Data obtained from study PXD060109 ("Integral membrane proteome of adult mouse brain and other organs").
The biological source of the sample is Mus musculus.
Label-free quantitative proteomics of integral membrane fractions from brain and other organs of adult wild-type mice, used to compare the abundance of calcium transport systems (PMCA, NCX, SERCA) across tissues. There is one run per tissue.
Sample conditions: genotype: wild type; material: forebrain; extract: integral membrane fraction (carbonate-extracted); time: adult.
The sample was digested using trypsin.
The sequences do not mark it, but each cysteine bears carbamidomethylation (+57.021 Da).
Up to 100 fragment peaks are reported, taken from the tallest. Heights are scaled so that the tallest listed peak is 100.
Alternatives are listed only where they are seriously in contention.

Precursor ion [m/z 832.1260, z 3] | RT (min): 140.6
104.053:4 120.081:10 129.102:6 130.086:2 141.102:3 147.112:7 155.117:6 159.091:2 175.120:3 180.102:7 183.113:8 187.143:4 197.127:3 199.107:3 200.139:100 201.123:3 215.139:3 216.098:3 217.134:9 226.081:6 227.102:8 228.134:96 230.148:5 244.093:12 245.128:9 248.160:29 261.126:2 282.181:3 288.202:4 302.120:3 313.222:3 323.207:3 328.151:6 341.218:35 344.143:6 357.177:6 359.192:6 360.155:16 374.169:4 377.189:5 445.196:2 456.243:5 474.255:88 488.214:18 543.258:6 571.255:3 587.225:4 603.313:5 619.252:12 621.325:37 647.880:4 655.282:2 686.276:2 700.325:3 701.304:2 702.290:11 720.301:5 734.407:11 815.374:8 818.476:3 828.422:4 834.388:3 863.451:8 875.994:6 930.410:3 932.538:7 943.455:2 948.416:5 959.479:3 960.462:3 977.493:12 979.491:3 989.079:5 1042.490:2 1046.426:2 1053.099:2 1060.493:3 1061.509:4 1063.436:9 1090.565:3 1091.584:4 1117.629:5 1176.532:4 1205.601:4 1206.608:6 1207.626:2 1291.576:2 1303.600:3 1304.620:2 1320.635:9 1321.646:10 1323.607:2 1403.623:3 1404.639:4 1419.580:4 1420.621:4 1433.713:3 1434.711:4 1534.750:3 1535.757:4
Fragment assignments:
175.120 y1 +R
647.880 y11++
818.476 y14++ +ILD
875.994 y15++ +D
932.538 y16++ +L
989.079 y17++ +L
1053.099 y18++ +Q
1117.629 y19++ +E
261.126 b2 +LM(ox)
197.127 b2-CH4SO
104.053 imm. M
Assignment: LM(ox)EQLLDILDAQLQALRPIER
Match probability: 0.90
PTMs: oxidation on M2
Chemical formula: C109H188N30O34S
Calculated monoisotopic mass: 2493.3625 Da
Error: -2.5 ppm
Matched intensity: 5%
Protein's organism: Mus musculus
Probably co-isolated: NIIPFDQMTIDDLNEIFPETK, 3+, precursor 831.75. Ions: y1 147.112, b2 228.134, y2 248.160, b3 341.218, y4 474.255, y5 621.325, y6 734.407, b7 828.422, y7 863.451, y8 977.493, y10 1205.601, y11 1320.635, y12 1433.713